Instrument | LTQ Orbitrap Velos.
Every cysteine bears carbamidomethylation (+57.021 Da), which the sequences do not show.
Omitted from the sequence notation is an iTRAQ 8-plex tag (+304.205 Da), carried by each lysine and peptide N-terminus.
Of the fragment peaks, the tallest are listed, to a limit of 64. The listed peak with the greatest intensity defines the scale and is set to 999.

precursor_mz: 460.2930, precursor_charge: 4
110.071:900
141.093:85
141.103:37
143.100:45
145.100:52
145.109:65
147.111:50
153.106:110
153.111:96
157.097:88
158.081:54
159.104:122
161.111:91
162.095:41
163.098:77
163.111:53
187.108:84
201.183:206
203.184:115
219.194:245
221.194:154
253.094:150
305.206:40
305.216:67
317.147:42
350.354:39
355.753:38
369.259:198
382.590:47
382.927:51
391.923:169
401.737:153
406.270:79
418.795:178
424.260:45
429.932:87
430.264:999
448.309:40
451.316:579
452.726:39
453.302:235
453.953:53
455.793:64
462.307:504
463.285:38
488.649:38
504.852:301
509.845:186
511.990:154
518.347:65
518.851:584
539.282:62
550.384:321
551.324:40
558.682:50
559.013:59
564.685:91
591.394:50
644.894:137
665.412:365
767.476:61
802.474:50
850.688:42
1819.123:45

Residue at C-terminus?
Lysine, written K.

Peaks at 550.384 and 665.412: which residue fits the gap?
That is a gap of 115.028, so it matches aspartate (D) (residue mass 115.027).

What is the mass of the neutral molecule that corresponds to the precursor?
First m/z − 1.00728, then × 4: 1837.143 Da.

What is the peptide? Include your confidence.
1. KVSLHDVK, probability 99%

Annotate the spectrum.
110.071	H immonium
187.108	int(VS)
253.094	int(HD)
305.216	intact tag
369.259	b1(2+)
391.923	b5(3+)
401.737	y4(2+)
418.795	b2(2+)
430.264	b6(3+)
451.316	y1
453.302	b3-18(2+)
455.793	parent-18(4+)
462.307	b3(2+)
463.285	b7(3+)
509.845	b4-18(2+)
518.851	b4(2+)
550.384	y2
551.324	y7(2+)
644.894	b6(2+)
665.412	y3
802.474	y4

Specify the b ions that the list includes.
b1, b2, b3, b4, b5, b6 and b7.